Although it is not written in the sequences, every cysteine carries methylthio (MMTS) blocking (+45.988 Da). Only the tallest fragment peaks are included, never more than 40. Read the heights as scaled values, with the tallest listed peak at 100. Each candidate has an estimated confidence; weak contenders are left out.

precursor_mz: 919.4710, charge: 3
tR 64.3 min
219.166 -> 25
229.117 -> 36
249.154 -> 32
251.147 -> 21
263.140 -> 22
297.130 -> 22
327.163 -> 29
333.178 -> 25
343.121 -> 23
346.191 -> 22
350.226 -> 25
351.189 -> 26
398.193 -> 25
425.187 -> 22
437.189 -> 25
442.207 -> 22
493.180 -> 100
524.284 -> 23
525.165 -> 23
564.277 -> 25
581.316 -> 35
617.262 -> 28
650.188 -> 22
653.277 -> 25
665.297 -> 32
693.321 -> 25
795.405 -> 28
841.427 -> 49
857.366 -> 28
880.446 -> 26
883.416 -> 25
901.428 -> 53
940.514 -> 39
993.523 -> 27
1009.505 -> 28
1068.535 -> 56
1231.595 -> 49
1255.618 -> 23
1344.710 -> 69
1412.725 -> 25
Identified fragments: 581.32 y4, 880.45 y7 +AEV, 1068.54 y9 +ST, 1231.60 y10 +Y, 251.15 b2 +IH, 841.43 b7, 1412.73 b13, 564.28 y4-NH3, 1009.51 b9-H2O
Possible peptides: {"IHVVDYNVSGTNIIYSTAEVFTWK": 0.90}
Chemical formula: C128H190N30O38
Monoisotopic mass: 2755.3857 Da
Cleavages seen: 7 of 23
Precursor neutral mass: 2755.391 Da

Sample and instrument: Digestion: trypsin. The instrument was TripleTOF 5600.